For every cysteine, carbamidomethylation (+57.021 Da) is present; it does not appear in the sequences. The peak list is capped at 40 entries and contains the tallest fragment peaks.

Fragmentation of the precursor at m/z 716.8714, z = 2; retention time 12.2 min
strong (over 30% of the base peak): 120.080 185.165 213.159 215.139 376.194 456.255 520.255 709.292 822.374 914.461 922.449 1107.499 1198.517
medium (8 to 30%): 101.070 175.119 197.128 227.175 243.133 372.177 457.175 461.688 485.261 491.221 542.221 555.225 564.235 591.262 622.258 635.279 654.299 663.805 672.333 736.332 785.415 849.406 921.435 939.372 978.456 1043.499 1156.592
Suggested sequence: VLLEELTDPTM[+15.9949]R
Confidence: very high
Lower-ranked matches: -
Chemical formula: C61H105N15O22S
Calculated monoisotopic mass: 1431.7279 Da
Precursor mass error: +0.2 ppm
Explained intensity: 46%
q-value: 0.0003
Residues whose order the peaks leave open: V1-L2, P9-M11
What each peak is:
175.119	y1
185.165	a2
213.159	b2
372.177	internal-LEE
456.255	y4-CH4SO
485.261	internal-LLEE
520.255	y4
635.279	y5
672.333	y6-CH4SO
736.332	y6
785.415	y7-CH4SO
849.406	y7
914.461	y8-CH4SO
978.456	y8
1043.499	y9-CH4SO
1107.499	y9

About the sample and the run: Sample conditions: material: cells. For digestion, trypsin was used. The instrument in this experiment was Orbitrap Fusion Lumos.